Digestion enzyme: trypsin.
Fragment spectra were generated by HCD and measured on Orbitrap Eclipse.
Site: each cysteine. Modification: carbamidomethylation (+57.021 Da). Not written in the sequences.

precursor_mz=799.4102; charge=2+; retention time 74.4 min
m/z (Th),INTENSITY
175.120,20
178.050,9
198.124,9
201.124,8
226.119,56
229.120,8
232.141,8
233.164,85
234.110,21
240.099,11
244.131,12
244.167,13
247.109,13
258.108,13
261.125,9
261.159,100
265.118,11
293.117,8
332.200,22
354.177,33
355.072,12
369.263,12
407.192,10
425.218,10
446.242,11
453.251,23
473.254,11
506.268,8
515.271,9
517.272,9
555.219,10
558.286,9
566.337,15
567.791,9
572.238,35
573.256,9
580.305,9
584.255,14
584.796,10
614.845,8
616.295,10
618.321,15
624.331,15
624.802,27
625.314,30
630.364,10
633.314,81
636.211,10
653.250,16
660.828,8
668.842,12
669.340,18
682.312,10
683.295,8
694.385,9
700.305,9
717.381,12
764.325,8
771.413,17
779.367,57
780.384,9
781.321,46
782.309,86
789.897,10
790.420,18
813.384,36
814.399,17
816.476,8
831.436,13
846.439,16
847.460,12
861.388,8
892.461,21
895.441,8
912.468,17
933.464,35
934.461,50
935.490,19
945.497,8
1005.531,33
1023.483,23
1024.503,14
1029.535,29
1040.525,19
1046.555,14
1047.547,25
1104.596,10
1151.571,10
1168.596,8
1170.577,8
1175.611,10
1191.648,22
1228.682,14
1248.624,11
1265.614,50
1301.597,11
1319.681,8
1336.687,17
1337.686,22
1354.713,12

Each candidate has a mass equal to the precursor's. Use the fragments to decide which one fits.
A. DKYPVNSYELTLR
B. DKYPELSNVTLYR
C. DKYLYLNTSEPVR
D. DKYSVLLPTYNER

Final answer: D, DKYSVLLPTYNER.

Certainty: 0.95
Labelled peaks:
- y6, 779.367
- b2-18, 226.119
- y8, 1005.531
- y10, 1191.648
- y11-17, 1337.686
- y7, 892.461
- y1, 175.120
- y11-17^2, 669.340
- p-18^2, 790.420
- y11-18, 1336.687
- b2, 244.131
- y11, 1354.713
- y11-18^2, 668.842
- y5, 682.312
- b3, 407.192
- y9, 1104.596